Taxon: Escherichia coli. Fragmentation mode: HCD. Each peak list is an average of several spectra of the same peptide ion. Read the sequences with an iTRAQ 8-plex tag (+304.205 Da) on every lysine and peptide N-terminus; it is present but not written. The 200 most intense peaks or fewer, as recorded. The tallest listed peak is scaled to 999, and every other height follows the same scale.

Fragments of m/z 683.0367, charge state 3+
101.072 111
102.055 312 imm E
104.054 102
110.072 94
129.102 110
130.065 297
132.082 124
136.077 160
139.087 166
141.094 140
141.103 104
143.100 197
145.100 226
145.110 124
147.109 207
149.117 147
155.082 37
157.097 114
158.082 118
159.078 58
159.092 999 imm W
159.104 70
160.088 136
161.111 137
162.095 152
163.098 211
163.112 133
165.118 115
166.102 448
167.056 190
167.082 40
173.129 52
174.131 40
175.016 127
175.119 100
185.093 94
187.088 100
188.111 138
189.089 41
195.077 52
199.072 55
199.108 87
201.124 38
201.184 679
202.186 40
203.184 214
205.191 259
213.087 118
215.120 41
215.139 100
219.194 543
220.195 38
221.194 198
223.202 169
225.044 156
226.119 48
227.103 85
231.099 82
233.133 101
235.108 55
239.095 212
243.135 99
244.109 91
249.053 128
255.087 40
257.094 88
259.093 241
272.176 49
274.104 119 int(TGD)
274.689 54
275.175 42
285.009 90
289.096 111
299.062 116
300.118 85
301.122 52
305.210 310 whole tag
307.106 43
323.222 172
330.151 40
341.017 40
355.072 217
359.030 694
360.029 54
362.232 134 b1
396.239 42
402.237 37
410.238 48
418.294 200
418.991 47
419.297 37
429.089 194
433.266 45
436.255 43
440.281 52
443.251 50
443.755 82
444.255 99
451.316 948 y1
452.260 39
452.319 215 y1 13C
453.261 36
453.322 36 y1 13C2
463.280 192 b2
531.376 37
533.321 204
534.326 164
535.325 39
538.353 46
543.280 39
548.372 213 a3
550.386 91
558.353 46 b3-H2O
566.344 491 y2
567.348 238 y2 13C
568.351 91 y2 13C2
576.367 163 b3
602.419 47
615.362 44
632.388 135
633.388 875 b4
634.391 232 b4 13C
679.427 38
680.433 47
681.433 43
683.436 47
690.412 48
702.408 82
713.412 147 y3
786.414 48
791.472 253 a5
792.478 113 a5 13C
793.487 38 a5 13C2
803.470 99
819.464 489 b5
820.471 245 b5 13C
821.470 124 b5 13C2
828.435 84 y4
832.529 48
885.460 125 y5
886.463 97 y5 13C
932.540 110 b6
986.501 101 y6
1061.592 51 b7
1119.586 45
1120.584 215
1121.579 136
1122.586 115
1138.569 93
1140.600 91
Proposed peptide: GTLGWIETGDFDK - almost certain
Modified residues: only the fixed ones
Monoisotopic mass: 2046.0883 Da
Backbone bonds with an ion: 12 of 12